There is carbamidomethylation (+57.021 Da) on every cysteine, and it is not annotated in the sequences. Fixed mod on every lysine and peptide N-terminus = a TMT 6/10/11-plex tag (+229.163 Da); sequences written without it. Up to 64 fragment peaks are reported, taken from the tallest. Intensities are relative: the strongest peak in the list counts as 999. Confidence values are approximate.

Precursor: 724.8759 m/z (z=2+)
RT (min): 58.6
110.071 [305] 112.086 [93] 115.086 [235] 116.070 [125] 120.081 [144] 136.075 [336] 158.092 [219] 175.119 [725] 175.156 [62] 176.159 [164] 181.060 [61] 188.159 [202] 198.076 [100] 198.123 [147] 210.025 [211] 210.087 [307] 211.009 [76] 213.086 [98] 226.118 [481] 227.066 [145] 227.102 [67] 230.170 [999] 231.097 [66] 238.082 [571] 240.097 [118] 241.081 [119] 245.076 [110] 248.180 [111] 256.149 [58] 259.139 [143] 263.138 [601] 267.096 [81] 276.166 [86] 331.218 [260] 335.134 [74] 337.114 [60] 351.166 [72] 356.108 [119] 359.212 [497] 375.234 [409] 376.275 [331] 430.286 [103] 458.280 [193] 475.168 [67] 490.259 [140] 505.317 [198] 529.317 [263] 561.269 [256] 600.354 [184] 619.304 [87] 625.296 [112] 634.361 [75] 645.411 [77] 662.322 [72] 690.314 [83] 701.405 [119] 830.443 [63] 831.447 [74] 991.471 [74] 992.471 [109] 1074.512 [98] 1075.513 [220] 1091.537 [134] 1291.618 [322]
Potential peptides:
1. EVAATEEDVTR [99%]
Mods: only the fixed ones
Formula: C57[13C]4H102N15[15N]O24
Matched intensity: 39%
Protein match: LIM domain only protein 7 (LMO7, Q8WWI1)
Residues: 975-985
Observed mass: 1447.737 Da
Order not shown by the fragments: none
Annotation:
- y1, 175.119
- y2, 276.166
- y3, 375.234
- y4, 490.259
- y5, 619.304
- y9, 991.471
- b1, 359.212
- b2, 458.280
- b3, 529.317
- b4, 600.354
- b5, 701.405
- b6, 830.443
- b8, 1074.512
- y1-NH3, 158.092
- y2-NH3, 259.139
- a1, 331.218
- a2, 430.286
- int(TEED), 475.168
- immonium R-NH3, 112.086
- intact tag, 230.170

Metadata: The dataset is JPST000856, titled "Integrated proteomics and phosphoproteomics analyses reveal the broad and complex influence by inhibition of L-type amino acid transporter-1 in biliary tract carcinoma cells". The sample material stems from Homo sapiens. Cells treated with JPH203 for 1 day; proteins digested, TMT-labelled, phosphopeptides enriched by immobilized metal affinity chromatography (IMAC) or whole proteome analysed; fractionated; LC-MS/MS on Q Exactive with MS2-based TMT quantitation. Sample conditions: strain: KKU-213; material: biliary tract cancer cells; extract: whole proteome. Proteolysis was carried out with trypsin. What were the spectra measured on? Q Exactive.